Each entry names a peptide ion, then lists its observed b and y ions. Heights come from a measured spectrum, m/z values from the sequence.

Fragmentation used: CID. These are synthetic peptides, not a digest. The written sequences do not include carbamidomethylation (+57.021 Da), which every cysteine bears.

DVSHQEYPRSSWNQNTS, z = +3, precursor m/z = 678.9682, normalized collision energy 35
207.10 (1.77%) y2
215.10 (1.01%) b2
220.10 (0.19%) b4^2
284.13 (0.74%) b5^2
302.13 (0.76%) b3
321.14 (1.38%) y3
430.18 (2.21%) b7^2
439.19 (2.03%) b4
449.20 (2.75%) y4
478.71 (1.22%) b8^2
540.25 (3.19%) y9^2
563.24 (7.48%) y5
567.25 (5.44%) b5
588.77 (6.85%) y10^2
600.28 (8.87%) b10^2
643.79 (100.00%) b11^2
670.30 (46.70%) y11^2
696.29 (7.64%) b6
736.83 (19.19%) b12^2
749.32 (1.75%) y6
793.85 (30.74%) b13^2
798.86 (3.09%) y13^2
836.35 (4.88%) y7
857.88 (67.68%) b14^2
859.36 (19.29%) b7
867.38 (4.37%) y14^2
910.90 (4.30%) y15^2
914.90 (51.51%) b15^2
923.39 (3.91%) y8
956.41 (2.79%) b8
960.44 (2.12%) y16^2
965.43 (15.91%) b16^2
1079.49 (0.60%) y9
1112.51 (0.80%) b9
1176.54 (0.81%) y10
1199.54 (0.12%) b10
1339.60 (0.03%) y11
1472.66 (0.14%) b12
1596.70 (0.04%) y13

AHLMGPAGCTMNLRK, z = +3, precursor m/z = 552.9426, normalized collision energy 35
209.10 (14.95%) b2
227.12 (0.44%) b4^2
265.67 (0.53%) y4^2
303.21 (0.29%) y2
304.15 (2.73%) b6^2
322.19 (12.92%) b3
331.19 (0.39%) y5^2
368.18 (0.60%) b8^2
381.72 (1.07%) y6^2
416.30 (0.98%) y3
448.20 (1.03%) b9^2
453.23 (4.64%) b4
461.73 (1.65%) y7^2
490.24 (1.97%) y8^2
498.72 (0.76%) b10^2
510.25 (3.21%) b5
530.34 (3.96%) y4
564.24 (0.06%) b11^2
574.29 (6.52%) y10^2
602.80 (22.50%) y11^2
607.30 (0.05%) b6
621.26 (0.39%) b12^2
661.38 (2.30%) y5
668.32 (51.17%) y12^2
677.81 (2.08%) b13^2
678.34 (1.47%) b7
724.86 (100.00%) y13^2
735.36 (1.53%) b8
755.86 (1.38%) b14^2
762.43 (2.43%) y6
793.39 (0.33%) y14^2
895.39 (0.45%) b9
922.46 (0.79%) y7
979.48 (0.52%) y8
996.44 (0.33%) b10
1050.52 (0.16%) y9
1127.48 (0.04%) b11
1147.57 (0.04%) y10
1204.59 (0.17%) y11

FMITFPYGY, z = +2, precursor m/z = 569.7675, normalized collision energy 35
182.08 (4.61%) y1
239.10 (3.74%) y2
279.12 (4.33%) b2
392.20 (9.14%) b3
402.17 (3.80%) y3
493.25 (27.37%) b4
499.22 (100.00%) y4
640.32 (59.38%) b5
646.29 (21.25%) y5
737.37 (5.12%) b6
747.33 (12.47%) y6
860.42 (1.17%) y7
900.43 (5.74%) b7
957.45 (12.51%) b8

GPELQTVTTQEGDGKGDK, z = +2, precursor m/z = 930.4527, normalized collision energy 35
262.14 (0.41%) y2
284.12 (4.96%) b3
319.16 (5.85%) y3
397.21 (6.06%) b4
447.26 (0.74%) y4
467.22 (0.56%) y9^2
504.28 (30.81%) y5
517.74 (0.52%) y10^2
525.27 (10.60%) b5
568.26 (0.65%) y11^2
619.30 (3.79%) y6
626.31 (9.17%) b6
668.32 (2.80%) y13^2
676.33 (29.79%) y7
725.38 (13.84%) b7
732.35 (5.65%) y14^2
771.38 (2.18%) b15^2
788.89 (26.54%) y15^2
799.89 (1.35%) b16^2
805.37 (20.57%) y8
826.43 (6.05%) b8
853.42 (7.78%) y16^2
857.40 (13.13%) b17^2
901.94 (6.64%) y17^2
933.43 (0.68%) y9
1034.47 (32.15%) y10
1055.54 (7.58%) b10
1135.52 (100.00%) y11
1184.58 (11.87%) b11
1234.59 (40.41%) y12
1241.60 (1.63%) b12
1335.64 (55.22%) y13
1356.63 (32.01%) b13
1413.65 (1.54%) b14
1463.70 (12.38%) y14
1541.74 (13.40%) b15
1576.78 (5.67%) y15
1598.77 (1.27%) b16
1713.79 (4.62%) b17
1802.88 (0.18%) y17

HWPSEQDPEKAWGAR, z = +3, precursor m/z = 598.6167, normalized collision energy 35
175.12 (0.58%) y1
211.10 (0.24%) b3^2
245.13 (0.16%) y4^2
246.16 (0.32%) y2
280.65 (0.29%) y5^2
303.18 (1.73%) y3
319.14 (0.05%) b5^2
324.15 (15.93%) b2
344.70 (0.76%) y6^2
383.17 (0.53%) b6^2
409.22 (0.50%) y7^2
421.20 (0.49%) b3
457.75 (17.25%) y8^2
489.21 (3.21%) b8^2
489.26 (3.21%) y4
508.23 (1.00%) b4
515.26 (1.12%) y9^2
560.29 (7.81%) y5
579.29 (3.56%) y10^2
637.27 (1.26%) b5
643.81 (1.11%) y11^2
653.30 (2.32%) b11^2
687.33 (2.47%) y12^2
688.39 (3.27%) y6
735.85 (100.00%) y13^2
746.34 (0.51%) b12^2
765.33 (0.70%) b6
774.85 (0.88%) b13^2
810.37 (1.17%) b14^2
817.43 (0.81%) y7
880.36 (7.29%) b7
914.48 (3.01%) y8
977.41 (0.21%) b8
1029.51 (0.51%) y9
1106.45 (0.70%) b9
1157.57 (0.23%) y10
1373.64 (0.03%) y12
1470.70 (0.03%) y13

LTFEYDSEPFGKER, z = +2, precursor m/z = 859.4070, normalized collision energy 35
304.16 (4.02%) y2
362.21 (1.47%) b3
432.26 (2.22%) y3
475.24 (2.50%) y8^2
489.28 (7.54%) y4
491.25 (6.52%) b4
614.29 (14.83%) y10^2
636.35 (7.71%) y5
654.31 (2.13%) b5
678.81 (8.63%) y11^2
733.40 (100.00%) y6
752.34 (59.72%) y12^2
769.34 (11.28%) b6
772.35 (1.56%) b13^2
802.86 (20.37%) y13^2
862.44 (1.02%) y7
949.47 (60.30%) y8
985.41 (5.74%) b8
1064.50 (38.04%) y9
1082.47 (0.78%) b9
1227.56 (33.30%) y10
1229.54 (2.63%) b10
1286.56 (0.55%) b11
1356.61 (9.04%) y11
1414.65 (1.42%) b12
1503.68 (4.60%) y12
1543.70 (13.21%) b13